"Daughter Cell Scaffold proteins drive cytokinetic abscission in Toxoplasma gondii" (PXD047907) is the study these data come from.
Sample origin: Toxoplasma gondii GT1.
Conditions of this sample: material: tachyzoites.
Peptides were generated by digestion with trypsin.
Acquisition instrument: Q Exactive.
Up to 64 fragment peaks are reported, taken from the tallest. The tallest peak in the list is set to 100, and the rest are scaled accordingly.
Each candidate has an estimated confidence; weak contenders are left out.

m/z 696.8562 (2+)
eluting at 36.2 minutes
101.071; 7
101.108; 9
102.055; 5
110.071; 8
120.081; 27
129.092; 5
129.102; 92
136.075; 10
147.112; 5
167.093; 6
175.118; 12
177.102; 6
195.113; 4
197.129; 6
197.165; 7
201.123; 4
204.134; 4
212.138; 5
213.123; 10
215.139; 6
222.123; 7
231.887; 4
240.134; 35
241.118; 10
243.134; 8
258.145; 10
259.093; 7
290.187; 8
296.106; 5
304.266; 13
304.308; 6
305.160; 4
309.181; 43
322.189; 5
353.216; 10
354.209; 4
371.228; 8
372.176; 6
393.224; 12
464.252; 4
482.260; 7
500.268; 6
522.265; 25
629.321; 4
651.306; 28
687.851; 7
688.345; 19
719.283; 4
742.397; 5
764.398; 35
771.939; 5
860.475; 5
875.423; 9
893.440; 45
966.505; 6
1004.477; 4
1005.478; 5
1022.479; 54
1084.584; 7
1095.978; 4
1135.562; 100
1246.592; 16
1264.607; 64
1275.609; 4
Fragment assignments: 175.12 -> y1 +R, 322.19 -> y2 +F, 393.22 -> y3 +A, 522.27 -> y4 +E, 651.31 -> y5 +E, 764.40 -> y6 +L, 893.44 -> y7 +E, 1022.48 -> y8 +E, 1135.56 -> y9 +L, 1264.61 -> y10 +E, 258.15 -> b2 +KE, 371.23 -> b3 +L, 500.27 -> b4 +E, 629.32 -> b5 +E, 742.40 -> b6 +L, 305.16 -> y2-NH3, 875.42 -> y7-H2O, 1004.48 -> y8-H2O, 1246.59 -> y10-H2O, 240.13 -> b2-H2O, 241.12 -> b2-NH3, 353.22 -> b3-H2O, 482.26 -> b4-H2O, 101.11 -> a1, 687.85 -> p-H2O(2+), 688.35 -> p-NH3(2+), 215.14 -> internal EL-CO, 243.13 -> internal EL, 259.09 -> internal EE, 372.18 -> internal ELE, 102.06 -> Imm-E, 120.08 -> Imm-F, 1005.48 -> y8-H2O iso1
Proposed sequence: KELEELEEAFR (confident)
Precursor error: +3.3 ppm
Explained intensity: 66%
Cleavages seen: 10 of 10
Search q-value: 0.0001
Protein: Alanine--tRNA ligase (TGGT1_219540, S7WHV1)
Observed mass: 1391.698 Da
Stretches of unproven order: none